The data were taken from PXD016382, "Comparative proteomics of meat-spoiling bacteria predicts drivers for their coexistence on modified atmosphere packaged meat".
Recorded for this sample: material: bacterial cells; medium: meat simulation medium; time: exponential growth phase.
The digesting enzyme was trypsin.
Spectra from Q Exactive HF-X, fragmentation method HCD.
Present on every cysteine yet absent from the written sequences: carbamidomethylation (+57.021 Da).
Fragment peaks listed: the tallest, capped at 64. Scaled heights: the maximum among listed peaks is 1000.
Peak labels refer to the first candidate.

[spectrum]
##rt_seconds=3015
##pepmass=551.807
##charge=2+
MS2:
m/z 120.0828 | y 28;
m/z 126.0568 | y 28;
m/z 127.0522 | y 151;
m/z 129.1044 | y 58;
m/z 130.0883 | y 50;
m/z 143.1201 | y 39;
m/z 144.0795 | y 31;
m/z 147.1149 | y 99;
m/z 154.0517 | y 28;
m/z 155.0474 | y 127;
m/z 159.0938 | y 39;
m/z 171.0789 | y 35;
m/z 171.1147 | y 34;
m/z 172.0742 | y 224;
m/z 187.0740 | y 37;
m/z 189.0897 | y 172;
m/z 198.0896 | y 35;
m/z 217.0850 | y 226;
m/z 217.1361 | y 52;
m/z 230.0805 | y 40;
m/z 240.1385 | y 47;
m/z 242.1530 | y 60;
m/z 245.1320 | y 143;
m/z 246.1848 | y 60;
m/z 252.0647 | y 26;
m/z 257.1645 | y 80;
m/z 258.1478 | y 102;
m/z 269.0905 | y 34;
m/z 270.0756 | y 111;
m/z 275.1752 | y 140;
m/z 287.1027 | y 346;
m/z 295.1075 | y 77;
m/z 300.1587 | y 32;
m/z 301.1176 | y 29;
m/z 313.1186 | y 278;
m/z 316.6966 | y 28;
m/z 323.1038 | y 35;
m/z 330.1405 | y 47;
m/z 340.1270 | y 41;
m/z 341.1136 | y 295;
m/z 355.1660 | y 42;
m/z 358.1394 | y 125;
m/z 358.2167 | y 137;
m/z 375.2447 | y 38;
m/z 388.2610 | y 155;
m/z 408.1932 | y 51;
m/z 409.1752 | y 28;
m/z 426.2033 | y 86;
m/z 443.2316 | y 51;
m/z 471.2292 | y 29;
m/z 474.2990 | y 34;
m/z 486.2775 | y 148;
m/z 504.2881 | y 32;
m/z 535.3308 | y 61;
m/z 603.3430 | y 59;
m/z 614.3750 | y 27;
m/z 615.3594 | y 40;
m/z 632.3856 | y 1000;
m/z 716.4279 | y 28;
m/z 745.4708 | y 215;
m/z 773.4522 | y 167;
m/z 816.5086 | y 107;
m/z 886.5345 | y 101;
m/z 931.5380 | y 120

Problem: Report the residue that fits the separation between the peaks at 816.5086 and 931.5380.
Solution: Spacing 115.0294 -> aspartate (D), residue mass 115.0269.

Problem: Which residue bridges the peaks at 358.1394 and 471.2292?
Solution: gap=113.0898; residue=leucine or isoleucine (L/I); residue mass=113.0841

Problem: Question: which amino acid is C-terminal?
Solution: K, lysine.

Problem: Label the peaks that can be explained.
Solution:
| m/z | ion |
|---|---|
| 147.1149 | y(1) |
| 275.1752 | y(2) |
| 388.2610 | y(3) |
| 535.3308 | y(4) |
| 632.3856 | y(5) |
| 316.6966 | y(5)++ |
| 745.4708 | y(6) |
| 816.5086 | y(7) |
| 931.5380 | y(8) |
| 172.0742 | b(2) |
| 287.1027 | b(3) |
| 358.1394 | b(4) |
| 471.2292 | b(5) |
| 129.1044 | y(1)-H2O |
| 130.0883 | y(1)-NH3 |
| 257.1645 | y(2)-H2O |
| 258.1478 | y(2)-NH3 |
| 615.3594 | y(5)-NH3 |
| 155.0474 | b(2)-NH3 |
| 269.0905 | b(3)-H2O |
| 270.0756 | b(3)-NH3 |
| 340.1270 | b(4)-H2O |
| 341.1136 | b(4)-NH3 |
| 144.0795 | a(2) |
| 443.2316 | a(5) |
| 187.0740 | internal DA |
| 217.1361 | internal PF-CO |
| 230.0805 | internal ND |
| 242.1530 | internal LQ |
| 245.1320 | internal PF |
| 300.1587 | internal DAL |
| 301.1176 | internal NDA |
| 358.2167 | internal LPF |
| 486.2775 | internal PFLQ |
| 120.0828 | F immonium |

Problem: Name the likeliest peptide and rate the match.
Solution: GNDALPFLQK - 0.99
Likely also present: SELGIELDVK/2 at m/z 551.81, with b(2) 217.0850, y(2) 246.1848, y(4) 474.2990, y(5) 603.3430, y(6) 716.4279, y(7) 773.4522, y(8) 886.5345